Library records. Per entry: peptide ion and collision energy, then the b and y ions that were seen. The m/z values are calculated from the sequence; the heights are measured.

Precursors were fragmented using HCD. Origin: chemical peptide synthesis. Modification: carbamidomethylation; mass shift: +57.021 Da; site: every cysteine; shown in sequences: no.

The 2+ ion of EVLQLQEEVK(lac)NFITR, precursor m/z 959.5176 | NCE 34
• 175.119/188 = y1
• 229.118/492 = b2
• 276.167/203 = y2
• 342.202/159 = b3
• 389.251/137 = y3
• 470.261/177 = b4
• 536.319/131 = y4
• 583.345/69 = b5
• 650.362/336 = y5
• 711.404/14 = b6
• 840.446/24 = b7
• 850.478/481 = y6
• 949.547/402 = y7
• 969.489/22 = b8
• 1078.589/513 = y8
• 1207.632/818 = y9
• 1335.690/1000 = y10
• 1448.774/851 = y11
• 1576.833/184 = y12
• 1689.917/45 = y13

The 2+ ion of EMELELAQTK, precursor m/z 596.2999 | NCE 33
• 147.113/868 = y1
• 248.160/438 = y2
• 261.090/367 = b2
• 376.219/309 = y3
• 390.133/232 = b3
• 447.256/944 = y4
• 560.340/757 = y5
• 689.383/1000 = y6
• 802.467/534 = y7
• 931.509/671 = y8

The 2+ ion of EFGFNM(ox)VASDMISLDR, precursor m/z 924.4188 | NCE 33
• 175.119/551 = y1
• 277.118/107 = b2
• 290.146/71 = y2
• 334.140/45 = b3
• 403.230/49 = y3
• 490.262/333 = y4
• 603.346/104 = y5
• 734.387/281 = y6
• 849.413/124 = y7
• 936.445/464 = y8
• 1007.483/1000 = y9
• 1106.551/423 = y10
• 1253.586/74 = y11
• 1367.629/61 = y12

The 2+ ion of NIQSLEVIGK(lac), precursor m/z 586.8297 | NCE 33
• 219.134/12 = y1
• 228.134/274 = b2
• 356.193/62 = b3
• 389.239/322 = y3
• 473.266/87 = y8++
• 488.308/355 = y4
• 529.808/48 = y9++
• 685.352/37 = b6
• 784.420/9 = b7
• 817.467/1000 = y7
• 945.525/677 = y8
• 1058.609/152 = y9

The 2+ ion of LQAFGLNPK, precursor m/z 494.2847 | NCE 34
• 147.113/118 = y1
• 242.150/591 = b2
• 244.166/647 = y2
• 313.187/193 = b3
• 338.195/42 = y6++
• 358.208/302 = y3
• 471.293/68 = y4
• 528.314/375 = y5
• 675.382/378 = y6
• 746.420/1000 = y7
• 874.478/90 = y8